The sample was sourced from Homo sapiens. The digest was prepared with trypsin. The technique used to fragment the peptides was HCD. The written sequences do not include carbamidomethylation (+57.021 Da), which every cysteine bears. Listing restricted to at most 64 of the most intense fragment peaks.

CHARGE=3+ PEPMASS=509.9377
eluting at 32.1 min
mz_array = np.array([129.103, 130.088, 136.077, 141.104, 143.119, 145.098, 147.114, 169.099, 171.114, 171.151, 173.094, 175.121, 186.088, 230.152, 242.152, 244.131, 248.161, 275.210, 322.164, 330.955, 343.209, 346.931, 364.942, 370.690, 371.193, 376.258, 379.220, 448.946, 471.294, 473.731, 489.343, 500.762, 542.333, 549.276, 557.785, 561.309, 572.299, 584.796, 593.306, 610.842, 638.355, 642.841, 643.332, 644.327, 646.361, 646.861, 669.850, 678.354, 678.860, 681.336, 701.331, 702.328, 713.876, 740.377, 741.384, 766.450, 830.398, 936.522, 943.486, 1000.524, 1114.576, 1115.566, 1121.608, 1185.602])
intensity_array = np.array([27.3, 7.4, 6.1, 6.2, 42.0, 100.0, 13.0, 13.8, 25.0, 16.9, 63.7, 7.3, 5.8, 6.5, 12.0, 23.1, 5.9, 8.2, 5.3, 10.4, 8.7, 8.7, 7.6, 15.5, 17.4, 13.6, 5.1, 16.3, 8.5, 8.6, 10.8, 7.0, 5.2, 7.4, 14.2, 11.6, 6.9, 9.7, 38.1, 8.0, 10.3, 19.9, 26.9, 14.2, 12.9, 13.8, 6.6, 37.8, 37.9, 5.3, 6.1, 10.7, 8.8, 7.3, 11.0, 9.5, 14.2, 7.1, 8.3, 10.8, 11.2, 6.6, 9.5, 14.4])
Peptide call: TAAVANSM[Oxidation]NYLTKK (99%)
Backbone bonds with an ion: 11 of 13
Source protein: UDP-glucose:glycoprotein glucosyltransferase 1 (UGGT1, Q9NYU2)
Protein positions: 732-745
Species: Homo sapiens
Measured neutral mass: 1526.791 Da
Marked peaks: {"y1": 147.114, "y2": 275.210, "y3": 376.258, "y4": 489.343, "y6": 766.450, "y8": 1000.524, "y8^2": 500.762, "y9^2": 557.785, "y10": 1185.602, "y10^2": 593.306, "y11^2": 642.841, "y12^2": 678.354, "y13^2": 713.876, "b2": 173.094, "b3": 244.131, "y1-18": 129.103, "y1-17": 130.088, "y8-64": 936.522, "y9-17^2": 549.276, "y10-64": 1121.608, "y10-64^2": 561.309, "y10-17^2": 584.796, "y11-64^2": 610.842, "y12-64^2": 646.361, "y12-17^2": 669.850, "a2": 145.098, "internal AV-28": 143.119, "internal AV": 171.114, "internal AN": 186.088, "internal TK": 230.152, "internal AAV": 242.152, "imm. Y": 136.077, "y12-64^2 iso1": 646.861, "y12^2 iso1": 678.860}